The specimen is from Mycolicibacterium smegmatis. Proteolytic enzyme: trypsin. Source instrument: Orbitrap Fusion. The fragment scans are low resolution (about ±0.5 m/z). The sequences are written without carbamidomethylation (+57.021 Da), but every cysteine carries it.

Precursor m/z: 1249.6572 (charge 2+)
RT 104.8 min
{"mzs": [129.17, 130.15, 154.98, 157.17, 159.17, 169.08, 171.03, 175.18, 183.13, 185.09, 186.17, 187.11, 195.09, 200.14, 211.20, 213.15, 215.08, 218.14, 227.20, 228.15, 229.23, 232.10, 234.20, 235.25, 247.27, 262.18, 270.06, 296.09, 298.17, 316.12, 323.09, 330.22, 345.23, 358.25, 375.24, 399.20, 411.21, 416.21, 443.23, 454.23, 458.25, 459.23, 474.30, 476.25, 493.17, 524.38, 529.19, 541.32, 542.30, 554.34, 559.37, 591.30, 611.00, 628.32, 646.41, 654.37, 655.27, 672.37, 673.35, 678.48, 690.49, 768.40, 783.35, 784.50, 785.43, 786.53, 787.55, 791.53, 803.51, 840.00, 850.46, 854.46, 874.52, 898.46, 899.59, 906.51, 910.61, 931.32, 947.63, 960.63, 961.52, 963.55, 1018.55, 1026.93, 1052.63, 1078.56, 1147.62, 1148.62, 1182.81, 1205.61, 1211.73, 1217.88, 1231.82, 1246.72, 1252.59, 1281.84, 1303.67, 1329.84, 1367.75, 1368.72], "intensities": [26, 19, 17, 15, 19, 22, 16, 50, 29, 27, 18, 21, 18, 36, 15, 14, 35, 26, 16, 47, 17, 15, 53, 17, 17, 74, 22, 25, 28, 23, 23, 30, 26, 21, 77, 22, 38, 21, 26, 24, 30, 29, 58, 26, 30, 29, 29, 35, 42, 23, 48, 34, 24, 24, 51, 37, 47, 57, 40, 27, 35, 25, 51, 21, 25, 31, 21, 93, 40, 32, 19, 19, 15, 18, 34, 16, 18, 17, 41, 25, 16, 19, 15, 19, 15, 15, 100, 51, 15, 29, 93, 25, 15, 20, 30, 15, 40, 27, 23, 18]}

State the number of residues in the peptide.
23 residues in total.

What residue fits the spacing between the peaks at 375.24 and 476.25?
Between the peaks lies a gap of 101.01, matching threonine (T), for which the residue mass is 101.05.

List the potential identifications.
NFITTLLLSQGVPM[Oxidation]LAHGDELGR
Estimated confidence: 99%

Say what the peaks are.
[(1211.73, "y11"), (375.24, "b3"), (262.18, "b2"), (474.30, "y4"), (672.37, "b6-H2O"), (234.20, "a2"), (646.41, "y6"), (783.35, "y7"), (175.18, "y1"), (559.37, "b5-H2O"), (803.51, "b7"), (690.49, "b6"), (899.59, "b8-NH3"), (786.53, "b7-NH3"), (458.25, "b4-H2O"), (345.23, "y3"), (476.25, "b4"), (785.43, "b7-H2O"), (628.32, "y6-H2O"), (1367.75, "y13"), (358.25, "b3-NH3"), (784.50, "y7 iso1"), (854.46, "y8"), (1368.72, "y13 iso1"), (157.17, "y1-H2O"), (232.10, "y2")]